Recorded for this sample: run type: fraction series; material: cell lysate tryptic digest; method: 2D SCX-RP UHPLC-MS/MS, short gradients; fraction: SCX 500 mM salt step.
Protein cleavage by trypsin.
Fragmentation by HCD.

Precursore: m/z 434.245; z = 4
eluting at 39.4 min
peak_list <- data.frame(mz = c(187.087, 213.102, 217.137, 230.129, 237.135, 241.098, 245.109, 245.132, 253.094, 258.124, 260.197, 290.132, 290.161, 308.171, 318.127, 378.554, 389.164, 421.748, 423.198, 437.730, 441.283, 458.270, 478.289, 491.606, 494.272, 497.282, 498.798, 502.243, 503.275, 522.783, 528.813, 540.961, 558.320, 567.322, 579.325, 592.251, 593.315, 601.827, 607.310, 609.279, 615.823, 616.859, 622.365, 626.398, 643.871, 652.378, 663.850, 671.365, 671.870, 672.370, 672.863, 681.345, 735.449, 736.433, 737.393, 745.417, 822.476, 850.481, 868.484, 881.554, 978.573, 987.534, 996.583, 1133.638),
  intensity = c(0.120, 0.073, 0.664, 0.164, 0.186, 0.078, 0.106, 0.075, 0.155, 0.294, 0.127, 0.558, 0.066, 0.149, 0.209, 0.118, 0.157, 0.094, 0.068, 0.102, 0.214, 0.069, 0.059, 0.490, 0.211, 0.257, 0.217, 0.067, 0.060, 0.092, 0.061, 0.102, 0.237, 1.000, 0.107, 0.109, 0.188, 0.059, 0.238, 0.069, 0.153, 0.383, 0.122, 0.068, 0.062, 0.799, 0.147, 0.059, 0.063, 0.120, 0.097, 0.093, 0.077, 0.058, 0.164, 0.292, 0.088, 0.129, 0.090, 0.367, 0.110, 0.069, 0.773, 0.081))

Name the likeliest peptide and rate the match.
IMWAVHN(+0.98)GTRPPLIK (firm)

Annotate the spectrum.
260.197 y_2 | 881.554 y_8 | 441.283 y_8²⁺ | 996.583 y_9 | 498.798 y_9²⁺ | 1133.638 y_10 | 567.322 y_10²⁺ | 378.554 y_10³⁺ | 616.859 y_11²⁺ | 652.378 y_12²⁺ | 745.417 y_13²⁺ | 497.282 y_13³⁺ | 540.961 y_14³⁺ | 245.132 b_2 | 502.243 b_4 | 681.345 b_12²⁺ | 978.573 y_9-H2O | 558.320 y_10-H2O²⁺ | 643.871 y_12-NH3²⁺ | 217.137 a_2 | 230.129 int(WA-CO) | 237.135 int(VH) | 253.094 int(HN(+0.98)) | 258.124 int(WA) | 290.132 int(MW-CO) | 308.171 int(AVH) | 318.127 int(MW) | 389.164 int(MWA) | 423.198 int(AVHN(+0.98))

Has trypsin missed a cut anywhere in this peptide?
No missed cleavages.

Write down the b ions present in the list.
b2, b4 and b12.

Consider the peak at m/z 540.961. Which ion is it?
Assignment for m/z 540.961: y_14³⁺, i.e. the last 14 residues (MWAVHNGTRPPLIK), charge 3+.